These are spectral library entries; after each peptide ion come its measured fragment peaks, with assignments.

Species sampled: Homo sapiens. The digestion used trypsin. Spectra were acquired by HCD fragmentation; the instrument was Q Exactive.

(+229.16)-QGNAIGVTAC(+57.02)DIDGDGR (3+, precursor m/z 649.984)
101.071	206	imm. Q
102.055	79	?
110.072	47	?
112.087	54	imm. R-NH3
115.087	50	?
120.081	55	?
133.043	156	imm. C(cam)
136.076	89	?
145.097	143	int(TA-CO)
157.097	48	int(GV)
158.092	120	y1-NH3
172.108	47	?
173.092	101	int(TA)
175.119	129	y1
181.061	53	?
183.113	75	int(VT-H2O)
185.056	60	?
198.087	68	?
201.123	122	int(VT)
203.102	49	?
204.077	55	?
215.114	90	y2-NH3
216.098	69	?
230.059	53	?
230.170	306	tag ion
232.140	999	y2
240.097	52	?
240.134	201	int(GVT-H2O)
258.144	111	int(GVT)
265.150	93	?
276.064	175	int(C(+57.02)D)
300.668	174	?
347.101	53	int(AC(+57.02)D)
358.228	133	b1
376.275	196	?
385.722	49	?
404.188	435	y4
415.250	57	b2
444.265	59	?
463.307	277	?
501.298	65	a3
519.215	174	y5
529.293	527	b3
559.292	312	?
572.335	289	a4
578.334	152	?
599.329	53	?
600.330	969	b4
629.346	76	?
630.328	388	?
632.298	233	y6
685.418	108	a5
689.365	52	?
706.392	84	?
713.413	336	b5
743.412	147	?
747.325	150	y7
770.434	653	b6
841.510	48	a7
869.504	91	b7
871.470	53	?
907.356	150	y8
978.393	86	y9
1079.440	82	y10
Confidence in the match: 0.99

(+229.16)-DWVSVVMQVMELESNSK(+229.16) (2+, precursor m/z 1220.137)
104.053	26	imm. M
111.044	18	?
125.060	22	?
141.054	54	?
143.070	20	?
155.070	113	?
159.065	22	?
159.092	27	imm. W
173.149	40	?
175.156	26	?
176.159	40	?
186.153	29	?
187.107	29	int(VS)
188.159	60	?
203.121	21	?
229.167	19	?
230.170	643	tag ion
247.196	28	?
248.180	39	?
258.160	24	?
260.106	59	int(MQ)
261.089	28	int(ME)
273.212	145	?
286.176	45	int(VSV)
344.194	39	?
345.197	999	b1
359.174	77	int(VMQ)
376.275	187	y1
463.307	192	y2
503.281	304	a2
530.270	27	?
531.276	619	b2
577.350	125	y3
602.349	167	a3
629.347	20	?
630.344	424	b3
664.382	260	y4
673.387	25	?
687.366	24	?
689.381	65	a4
699.365	222	b4-H2O
716.372	27	?
717.375	499	b4
770.438	45	?
775.414	26	y5-H2O
788.449	110	a5
793.424	109	y5
798.433	169	b5-H2O
816.444	317	b5
887.517	28	a6
906.507	90	y6
915.512	243	b6
1035.547	62	y7
1046.552	83	b7
1063.579	20	?
1166.589	101	y8
1174.611	55	b8
1211.622	20	prec-NH3++
1265.658	58	y9
1273.683	30	b9
1393.716	26	y10
1524.761	50	y11
1623.821	34	y12
1809.924	19	y14
Confidence in the match: 0.99

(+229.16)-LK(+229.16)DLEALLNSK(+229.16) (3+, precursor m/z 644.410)
157.133	37	?
173.150	75	?
175.156	37	?
176.160	54	?
186.153	47	?
188.160	62	?
199.180	39	?
228.134	31	int(LN)
229.166	27	?
230.170	794	tag ion
306.179	29	?
309.189	28	?
313.243	26	?
314.171	26	int(LEA)
315.259	66	a1
336.762	41	?
343.254	108	b1
350.760	50	b2++
359.273	40	?
372.281	97	?
376.275	321	y1
407.771	91	?
408.273	999	b3++
463.307	288	y2
464.815	146	b4++
489.359	29	?
504.334	43	?
515.339	254	?
528.836	80	?
529.336	880	b5++
543.369	47	?
550.858	183	?
560.323	64	y3-NH3
564.355	58	?
564.855	702	b6++
577.350	491	y3
588.317	42	?
607.400	152	?
618.348	26	?
621.397	316	b7++
638.735	61	prec-NH3+++
658.413	51	?
660.423	47	?
661.421	56	?
677.939	64	b8++
690.434	295	y4
734.959	37	b9++
794.985	41	y10++
803.519	97	y5
815.537	84	b3
874.554	101	y6
880.038	42	?
887.046	41	?
887.547	116	?
889.052	143	?
900.541	42	?
917.494	27	?
971.576	36	?
1003.599	29	y7
1057.664	80	b5
1116.681	52	y8
1128.703	82	b6
1241.785	41	b7
1616.967	28	?
Confidence in the match: 0.99

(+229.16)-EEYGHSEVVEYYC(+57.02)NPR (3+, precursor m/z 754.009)
102.055	38	imm. E
110.072	999	imm. H
112.087	30	imm. R-NH3
120.081	36	?
133.043	47	imm. C(cam)
136.076	140	imm. Y
138.055	48	?
140.082	29	?
144.065	43	?
158.092	48	y1-NH3
167.093	55	?
171.076	25	?
175.119	159	y1
179.093	51	?
186.076	47	?
189.087	26	int(SE-CO)
204.087	34	?
207.087	26	int(HS-H2O)
217.082	68	int(SE)
225.098	35	int(HS)
229.118	46	int(EV)
230.170	125	tag ion
255.145	162	y2-NH3
272.171	125	y2
274.091	27	?
275.080	28	int(C(+57.02)N)
299.138	27	?
316.150	30	int(SEV)
331.217	27	a1
359.212	70	b1
369.188	55	y3-NH3
376.275	36	?
386.214	31	y3
409.205	327	?
423.202	315	b5++
443.716	68	?
452.721	92	?
457.713	313	b6-H2O++
460.260	34	a2
466.719	249	b6++
488.255	169	b2
508.237	122	?
517.243	74	?
522.235	254	b7-H2O++
531.240	228	b7++
546.245	61	y4
557.771	36	?
566.777	35	?
571.769	43	b8-H2O++
580.774	69	b8++
623.323	39	a3
651.318	128	b3
680.344	26	a4
708.339	524	b4
709.351	145	?
712.350	27	?
712.847	53	?
721.355	142	?
817.404	39	a5
845.397	40	b5
872.370	125	y6
1001.413	121	y7
1100.482	101	y8
1199.549	42	y9
Confidence in the match: 0.99

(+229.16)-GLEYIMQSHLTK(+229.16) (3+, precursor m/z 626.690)
101.071	144	imm. Q
102.055	59	imm. E
104.053	221	imm. M
110.072	999	imm. H
119.049	24	?
120.081	105	?
133.061	29	?
136.076	449	imm. Y
143.118	21	?
149.074	29	?
155.081	23	?
159.092	65	?
167.081	22	?
167.092	19	?
173.128	20	?
173.149	35	?
175.119	47	?
176.159	26	?
179.093	39	?
186.153	35	?
188.159	50	?
197.103	69	int(SH-CO)
198.087	35	int(QS-H2O)
208.071	20	?
216.098	32	int(QS)
223.155	80	int(HL-CO)
225.098	104	int(SH)
229.166	21	?
230.170	608	tag ion
247.196	37	?
248.180	269	?
251.150	73	int(HL)
260.106	43	int(MQ)
273.212	20	?
287.192	49	b1
338.182	25	int(SHL)
343.254	38	?
345.197	61	?
364.236	42	y4++
372.280	30	a2
376.275	380	y1
400.275	69	b2
433.298	31	?
459.312	23	y2-H2O
473.327	27	?
477.323	460	y2
489.359	53	?
492.267	20	?
501.323	38	a3
529.318	299	b3
558.344	53	?
572.396	21	y3-H2O
590.407	274	y3
664.386	73	a4
692.381	415	b4
704.444	24	?
727.464	51	y4
777.470	52	a5
778.419	33	?
805.465	238	b5
814.498	45	y5
936.505	82	b6
1064.563	40	b7
1151.597	25	b8
Confidence in the match: 0.99